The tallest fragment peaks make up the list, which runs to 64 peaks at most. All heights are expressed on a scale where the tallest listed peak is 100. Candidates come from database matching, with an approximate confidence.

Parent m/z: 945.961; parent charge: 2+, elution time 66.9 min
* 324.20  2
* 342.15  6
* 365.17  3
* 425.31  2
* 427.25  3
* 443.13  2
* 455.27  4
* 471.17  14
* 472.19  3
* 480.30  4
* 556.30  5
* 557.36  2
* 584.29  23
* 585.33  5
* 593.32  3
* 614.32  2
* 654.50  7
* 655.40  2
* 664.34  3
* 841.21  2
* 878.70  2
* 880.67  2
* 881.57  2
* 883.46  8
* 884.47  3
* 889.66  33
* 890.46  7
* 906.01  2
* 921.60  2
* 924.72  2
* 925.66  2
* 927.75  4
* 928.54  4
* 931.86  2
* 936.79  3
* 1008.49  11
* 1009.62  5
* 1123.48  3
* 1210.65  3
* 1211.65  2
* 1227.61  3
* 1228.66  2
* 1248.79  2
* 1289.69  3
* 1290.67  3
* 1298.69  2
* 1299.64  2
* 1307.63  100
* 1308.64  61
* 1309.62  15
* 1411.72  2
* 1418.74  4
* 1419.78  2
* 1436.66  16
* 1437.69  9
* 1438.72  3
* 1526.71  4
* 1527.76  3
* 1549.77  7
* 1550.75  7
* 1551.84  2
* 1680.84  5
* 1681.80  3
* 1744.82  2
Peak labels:
y3	365.17
y4	480.30
y5	593.32
y6	664.34
y9	1008.49
y10	1123.48
y12	1307.63
y12^2	654.50
y13	1436.66
y14	1549.77
y15	1680.84
y16^2	889.66
b3	342.15
b4	455.27
b5	584.29
b8	883.46
b11	1227.61
b12	1298.69
b13	1411.72
b14	1526.71
b16	1744.82
y12-H2O	1289.69
y13-H2O	1418.74
b3-H2O	324.20
a4	427.25
a5	556.30
b5 13C	585.33
b8 13C	884.47
y9 13C	1009.62
b11 13C	1228.66
b12 13C	1299.64
y12 13C	1308.64
y13-H2O 13C	1419.78
y13 13C	1437.69
b14 13C	1527.76
y14 13C	1550.75
y15 13C	1681.80
Likeliest peptide: IPMLEPSDSQEALDFAK [near certain, 99%]
Elemental formula: C83H131N19O29S | Monoisotopic mass: 1889.9081 Da | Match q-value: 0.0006 | Organism: Butyrivibrio fibrisolvens | Order not fixed by the main ion series: P6-S7, S9-E11, F15-A16

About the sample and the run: Experimental condition: medium: YCFA medium. Peptides were produced with trypsin as the protease. MS/MS fragmentation: CID. Fragment tolerance: 0.5 m/z.